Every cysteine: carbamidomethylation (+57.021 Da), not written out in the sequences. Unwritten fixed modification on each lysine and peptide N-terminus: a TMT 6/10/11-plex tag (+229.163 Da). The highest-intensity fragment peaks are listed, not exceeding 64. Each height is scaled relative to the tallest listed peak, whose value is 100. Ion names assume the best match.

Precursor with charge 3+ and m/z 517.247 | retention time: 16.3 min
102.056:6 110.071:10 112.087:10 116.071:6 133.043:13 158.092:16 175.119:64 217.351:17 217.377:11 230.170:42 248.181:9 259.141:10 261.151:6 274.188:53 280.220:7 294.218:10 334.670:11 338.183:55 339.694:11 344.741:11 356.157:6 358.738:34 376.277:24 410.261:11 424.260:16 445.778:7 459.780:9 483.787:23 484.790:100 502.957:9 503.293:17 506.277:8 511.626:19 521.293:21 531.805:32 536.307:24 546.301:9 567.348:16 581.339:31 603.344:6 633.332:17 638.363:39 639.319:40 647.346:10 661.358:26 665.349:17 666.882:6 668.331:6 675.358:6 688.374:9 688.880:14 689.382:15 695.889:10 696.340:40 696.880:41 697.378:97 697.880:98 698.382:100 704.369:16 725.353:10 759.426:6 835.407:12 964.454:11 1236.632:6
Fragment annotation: y1 (376.277) | y2 (536.307) | y3 (665.349) | b2 (521.293) | b3 (668.331) | b4 (725.353) | y3-H2O (647.346) | immonium E (102.056) | immonium C(cam) (133.043) | cleaved tag (230.170)
Rank 1: YQM[Oxidation]GCECK 0.90
Calculated monoisotopic mass: 1548.7141 Da | Cleavages seen: 6 of 7 | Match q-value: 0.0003 | Measured neutral mass: 1548.719 Da
Probably co-isolated: KEMASGVNTR/3 at m/z 517.63, with y1 (175.119) | y5 (546.301) | y6 (633.332) | y7 (704.369) | y8 (835.407) | y9 (964.454)

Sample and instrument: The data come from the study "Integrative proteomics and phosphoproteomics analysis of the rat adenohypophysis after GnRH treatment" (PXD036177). The biological source of the sample is Rattus norvegicus. Sample conditions: material: adenohypophysis; multiplexed conditions: negative control and GnRH (gonadorelin) treated. Digestion protease: trypsin. The instrument was Q Exactive HF, and the fragmentation method was HCD.